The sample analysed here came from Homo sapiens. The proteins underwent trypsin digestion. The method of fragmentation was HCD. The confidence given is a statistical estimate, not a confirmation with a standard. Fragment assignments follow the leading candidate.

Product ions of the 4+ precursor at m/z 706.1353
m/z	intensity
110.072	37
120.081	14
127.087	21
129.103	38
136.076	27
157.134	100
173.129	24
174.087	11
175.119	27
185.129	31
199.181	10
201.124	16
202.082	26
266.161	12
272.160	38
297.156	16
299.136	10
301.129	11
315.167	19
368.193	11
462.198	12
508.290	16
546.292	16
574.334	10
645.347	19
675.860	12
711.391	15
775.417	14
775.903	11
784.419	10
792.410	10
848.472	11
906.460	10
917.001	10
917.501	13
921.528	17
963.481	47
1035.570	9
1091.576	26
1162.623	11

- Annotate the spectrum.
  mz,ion
175.119,y1
508.290,y4
645.347,y5
792.410,y6
906.460,y7
963.481,y8
1091.576,y9
546.292,y9(2+)
784.419,y13(2+)
848.472,y14(2+)
917.001,y15(2+)
917.501,y23(3+)
185.129,b2
775.417,y13-18(2+)
368.193,b4-18
157.134,a2
173.129,internal SI-28
174.087,internal NS-28
201.124,internal SI
202.082,internal NS
266.161,internal HK
297.156,internal LNS-18
301.129,internal YH
315.167,internal LNS
110.072,imm. H
120.081,imm. F
136.076,imm. Y

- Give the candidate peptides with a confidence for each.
  ALNSIIDVYHKYSLIKGNFHAVYR
Certainty: confident, 99%

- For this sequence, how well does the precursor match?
  That is an error of +1.6 ppm, since the calculated m/z is 706.1342.

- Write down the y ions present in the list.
  y1, y4, y5, y6, y7, y8, y9, y13, y14, y15 and y23.

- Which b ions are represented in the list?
  b2.

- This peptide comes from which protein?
  Protein S100-A8 (S100A8, P05109), residues 8 to 31.